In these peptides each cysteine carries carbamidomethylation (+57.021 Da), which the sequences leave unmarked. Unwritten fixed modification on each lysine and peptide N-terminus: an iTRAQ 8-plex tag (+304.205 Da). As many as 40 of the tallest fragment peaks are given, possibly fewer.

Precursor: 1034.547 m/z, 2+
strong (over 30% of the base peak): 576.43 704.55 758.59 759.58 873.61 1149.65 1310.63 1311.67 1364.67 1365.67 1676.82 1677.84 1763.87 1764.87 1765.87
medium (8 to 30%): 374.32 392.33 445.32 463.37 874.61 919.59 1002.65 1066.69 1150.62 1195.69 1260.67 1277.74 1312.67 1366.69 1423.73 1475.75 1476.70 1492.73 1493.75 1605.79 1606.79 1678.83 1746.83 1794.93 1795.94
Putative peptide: SALQSQFEDLLEEVR (confidence 99%)
Modified residues: only the fixed ones
Formula: C83[13C]7H146N23[15N]O31
Monoisotopic mass: 2067.0791 Da
Neutral mass: 2067.079 Da
Interpreted peaks: {"392.33": "b(1)", "445.32": "b(2)-18", "463.37": "b(2)", "576.43": "b(3)", "704.55": "b(4)", "758.59": "y(6)", "759.58": "y(6) isotope", "873.61": "y(7)", "874.61": "y(7) isotope", "919.59": "b(6)", "1002.65": "y(8)", "1066.69": "b(7)", "1149.65": "y(9)", "1150.62": "y(9) isotope", "1195.69": "b(8)", "1260.67": "y(10)-17", "1277.74": "y(10)", "1310.63": "b(9)", "1311.67": "b(9) isotope", "1364.67": "y(11)", "1365.67": "y(11) isotope", "1423.73": "b(10)", "1475.75": "y(12)-17", "1476.70": "y(12)-17 isotope", "1492.73": "y(12)", "1493.75": "y(12) isotope", "1605.79": "y(13)", "1606.79": "y(13) isotope", "1676.82": "y(14)", "1677.84": "y(14) isotope", "1794.93": "b(13)", "1795.94": "b(13) isotope"}

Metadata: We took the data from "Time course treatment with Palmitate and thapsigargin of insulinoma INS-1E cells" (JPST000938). The biological source of the sample is Rattus rattus. Sample details: material: INS-1E insulinoma cells; strain: INS-1E. The enzyme used for digestion was trypsin. The instrument in this experiment was LTQ Orbitrap Velos; ions were fragmented by CID. The fragment scans are low resolution (about ±0.5 m/z).